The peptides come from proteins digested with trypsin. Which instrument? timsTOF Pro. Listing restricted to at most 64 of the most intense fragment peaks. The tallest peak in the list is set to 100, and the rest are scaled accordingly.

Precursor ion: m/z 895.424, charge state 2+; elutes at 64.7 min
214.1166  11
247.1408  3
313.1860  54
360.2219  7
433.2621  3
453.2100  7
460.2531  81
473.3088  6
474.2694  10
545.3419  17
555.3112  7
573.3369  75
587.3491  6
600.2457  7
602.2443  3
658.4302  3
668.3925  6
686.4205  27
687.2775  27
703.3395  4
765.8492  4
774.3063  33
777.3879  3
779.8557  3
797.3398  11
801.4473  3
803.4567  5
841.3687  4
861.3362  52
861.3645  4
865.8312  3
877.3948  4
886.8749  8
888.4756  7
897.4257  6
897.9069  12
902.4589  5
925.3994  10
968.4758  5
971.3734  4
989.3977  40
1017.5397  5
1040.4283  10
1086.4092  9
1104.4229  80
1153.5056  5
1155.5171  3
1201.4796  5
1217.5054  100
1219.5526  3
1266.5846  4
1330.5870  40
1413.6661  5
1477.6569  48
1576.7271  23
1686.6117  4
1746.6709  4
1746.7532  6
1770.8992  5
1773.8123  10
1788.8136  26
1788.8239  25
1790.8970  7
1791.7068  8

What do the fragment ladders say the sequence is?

The neutral mass calculated from the precursor m/z 895.424 and charge 2+ is 1788.833 Da.

y series | from C-terminus | start H2O + H+ (19.018):
y 453.2100: +434.1922 = a gap of unknown composition
y 600.2457: +147.0357 = M(+15.99)
y 687.2775: +87.0318 = S
y 774.3063: +87.0288 = S
y 861.3362: +87.0299 = S
y 989.3977: +128.0615 = Q
y 1104.4229: +115.0252 = D
y 1217.5054: +113.0825 = L/I
y 1330.5870: +113.0816 = L/I
y 1477.6569: +147.0699 = F
y 1576.7271: +99.0702 = V
Subtracting the last y ion from MH+: 213.11 = a gap (could be G + R, or N + V, in either order)

b series, N-terminal end first, starting from the mass of a proton (1.007):
b2 214.1166: +213.1093 = a gap (could be G + R, or N + V, in either order)
b3 313.1860: +99.0694 = V
b4 460.2531: +147.0671 = F
b5 573.3369: +113.0838 = L/I
b6 686.4205: +113.0836 = L/I
b7 801.4473: +115.0268 = D

Reading, N- to C-terminus: [213.1093]VFLLDQSSSM(ox)[434.1922] (unresolved stretches are given as masses). Any L could be I.

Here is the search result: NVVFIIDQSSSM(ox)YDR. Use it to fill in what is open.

NV accounts for the 213.1093 gap (calc. 213.111).
YDR accounts for the 434.1922 gap (calc. 434.191).
The peptide's calculated mass is 1788.835 Da.

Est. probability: 99%
Fragment annotation: 1217.5054 [y10] | 460.2531 [b4] | 1104.4229 [y9] | 573.3369 [b5] | 313.1860 [b3] | 861.3362 [y7] | 1477.6569 [y12] | 989.3977 [y8] | 1330.5870 [y11] | 774.3063 [y6] | 687.2775 [y5] | 686.4205 [b6] | 1576.7271 [y13] | 545.3419 [a5] | 797.3398 [y7-CH4SO] | 214.1166 [b2] | 925.3994 [y8-CH4SO] | 1040.4283 [y9-CH4SO] | 1086.4092 [y9-H2O] | 600.2457 [y4] | 453.2100 [y3] | 473.3088 [internal-VFII] | 1413.6661 [y12-CH4SO] | 1153.5056 [y10-CH4SO] | 1266.5846 [y11-CH4SO] | 247.1408 [internal-VF] | 658.4302 [a6] | 779.8557 [y13-H2O++] | 801.4473 [b7]